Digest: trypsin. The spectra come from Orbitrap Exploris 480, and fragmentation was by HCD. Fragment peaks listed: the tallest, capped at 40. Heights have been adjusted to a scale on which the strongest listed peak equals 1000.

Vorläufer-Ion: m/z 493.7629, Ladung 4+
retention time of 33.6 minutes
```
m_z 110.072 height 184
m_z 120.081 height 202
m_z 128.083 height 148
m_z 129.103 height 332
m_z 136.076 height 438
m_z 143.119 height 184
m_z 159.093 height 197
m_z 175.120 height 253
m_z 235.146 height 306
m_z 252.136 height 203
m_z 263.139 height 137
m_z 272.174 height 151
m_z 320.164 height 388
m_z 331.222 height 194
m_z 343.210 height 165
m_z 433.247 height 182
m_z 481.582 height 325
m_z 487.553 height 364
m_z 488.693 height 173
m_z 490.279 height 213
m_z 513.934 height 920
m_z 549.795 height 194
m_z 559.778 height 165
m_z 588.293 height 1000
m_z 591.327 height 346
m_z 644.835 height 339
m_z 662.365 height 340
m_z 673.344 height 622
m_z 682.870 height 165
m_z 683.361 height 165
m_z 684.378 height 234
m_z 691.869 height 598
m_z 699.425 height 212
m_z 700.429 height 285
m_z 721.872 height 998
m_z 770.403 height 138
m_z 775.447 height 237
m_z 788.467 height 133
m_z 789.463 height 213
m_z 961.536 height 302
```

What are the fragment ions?
175.12: y1
331.22: y2
559.78: y8++
588.29: y9++
644.84: y10++
673.34: y11++
721.87: y12++
481.58: y12+++
770.40: y13++
513.93: y13+++
263.14: b2
320.16: b3
433.25: b4
684.38: b7
235.15: a2
252.14: internal PPG
110.07: imm. H
136.08: imm. Y
159.09: imm. W

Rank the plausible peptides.
VYGLPPGLGSYVHWDRR
Certainty: 99%
Other contenders: none

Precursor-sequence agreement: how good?
Taking 493.7602 as the calculated m/z, the error equals +5.6 ppm.

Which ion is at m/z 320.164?
What appears at m/z 320.164 is b3, namely the first 3 residues (VYG), charge 1+.